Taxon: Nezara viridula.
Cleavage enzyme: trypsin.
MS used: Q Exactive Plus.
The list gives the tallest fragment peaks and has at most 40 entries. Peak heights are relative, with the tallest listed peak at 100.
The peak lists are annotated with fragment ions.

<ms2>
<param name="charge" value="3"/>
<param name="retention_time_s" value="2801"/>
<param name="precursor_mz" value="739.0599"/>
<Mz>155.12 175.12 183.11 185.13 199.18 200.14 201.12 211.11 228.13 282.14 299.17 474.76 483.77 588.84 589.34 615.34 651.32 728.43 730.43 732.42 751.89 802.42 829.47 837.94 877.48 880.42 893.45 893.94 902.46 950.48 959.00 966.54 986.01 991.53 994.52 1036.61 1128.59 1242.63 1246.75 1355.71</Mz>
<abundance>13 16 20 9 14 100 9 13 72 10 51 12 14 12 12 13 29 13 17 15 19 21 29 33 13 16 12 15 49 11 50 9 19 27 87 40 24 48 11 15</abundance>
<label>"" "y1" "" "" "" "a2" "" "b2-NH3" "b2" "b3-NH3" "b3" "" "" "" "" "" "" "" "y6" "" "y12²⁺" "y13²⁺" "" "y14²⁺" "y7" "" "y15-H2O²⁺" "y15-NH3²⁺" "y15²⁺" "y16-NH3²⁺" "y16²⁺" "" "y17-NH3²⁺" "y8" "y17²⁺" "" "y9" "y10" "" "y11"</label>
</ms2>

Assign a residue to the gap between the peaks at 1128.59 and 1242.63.
The interval measures 114.04 and matches asparagine (N), residue mass 114.04.

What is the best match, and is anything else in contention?
NLALEATFINHNFSQQVLR, probability 0.99
Likely also present: ALRPTLGIVDPLHTLTLPER, 3+, precursor 738.10. Ions: b2 (185.13); y5 (615.34); y6 (728.43); y7 (829.47); y8 (966.54); b10 (1036.61); b12 (1246.75)